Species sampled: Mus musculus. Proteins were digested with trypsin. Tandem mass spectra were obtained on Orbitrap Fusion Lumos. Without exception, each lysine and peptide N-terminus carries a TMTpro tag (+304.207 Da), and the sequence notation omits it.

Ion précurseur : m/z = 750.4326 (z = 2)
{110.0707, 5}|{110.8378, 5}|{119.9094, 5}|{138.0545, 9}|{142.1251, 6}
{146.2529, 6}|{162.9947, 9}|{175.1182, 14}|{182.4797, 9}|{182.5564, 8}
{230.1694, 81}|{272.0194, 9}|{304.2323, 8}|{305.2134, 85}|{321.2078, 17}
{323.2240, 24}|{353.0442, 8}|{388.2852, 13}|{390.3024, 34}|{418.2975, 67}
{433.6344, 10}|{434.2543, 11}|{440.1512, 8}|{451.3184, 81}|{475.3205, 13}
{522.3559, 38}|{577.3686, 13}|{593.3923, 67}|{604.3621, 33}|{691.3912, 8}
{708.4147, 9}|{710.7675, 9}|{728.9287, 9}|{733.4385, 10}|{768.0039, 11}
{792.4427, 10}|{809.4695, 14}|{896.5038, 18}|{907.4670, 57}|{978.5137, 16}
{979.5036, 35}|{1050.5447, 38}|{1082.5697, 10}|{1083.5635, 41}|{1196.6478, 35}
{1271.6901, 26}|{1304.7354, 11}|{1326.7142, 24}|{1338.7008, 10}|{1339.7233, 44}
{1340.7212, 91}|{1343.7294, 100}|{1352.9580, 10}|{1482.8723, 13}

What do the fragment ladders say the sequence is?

With a charge of 2+, the precursor at m/z 750.4326 amounts to 1498.851 Da as a neutral molecule.

y series (read from the C-terminus; start 19.018, water plus a proton):
y1 451.3184: +432.3006 = K(+304.21)
y2 522.3559: +71.0375 = A
y3 593.3923: +71.0364 = A
y4 708.4147: +115.0224 = a gap consistent with D
y5 809.4695: +101.0548 = T
y6 896.5038: +87.0343 = S
y ion 1082.5697: +186.0659 = a gap consistent with W, or A + D, or E + G
Interval from the last y ion to the full peptide (MH+): 417.29 = L/I with the terminal +304.21

b series | from N-terminus | start H+ (1.007):
b1 418.2975: +417.2902 = L/I with the terminal +304.21
b2 475.3205: +57.0230 = G
b3 604.3621: +129.0416 = E
b4 691.3912: +87.0291 = S
b5 792.4427: +101.0515 = T
b6 907.4670: +115.0243 = a gap consistent with D
b7 978.5137: +71.0467 = A
How far from the last b ion to MH+ minus water? 503.33 = a gap consistent with A + K(+304.21)

That gives LGEST[115.0243 Da]AAK; these steps do not settle the rest. L is written for L/I.

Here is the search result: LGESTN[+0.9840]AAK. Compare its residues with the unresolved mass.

N[+0.9840] accounts for the 115.0243 gap (calc. 115.027).
Calculated mass 1498.849 Da; observed 1498.851 Da.

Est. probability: 99%
Peak labels: 305.2134 (intact tag) | 451.3184 (y_1) | 593.3923 (y_3) | 418.2975 (b_1) | 907.4670 (b_6) | 522.3559 (y_2) | 390.3024 (a_1) | 604.3621 (b_3) | 896.5038 (y_6) | 978.5137 (b_7) | 809.4695 (y_5) | 475.3205 (b_2) | 792.4427 (b_5) | 1082.5697 (y_8) | 708.4147 (y_4) | 691.3912 (b_4)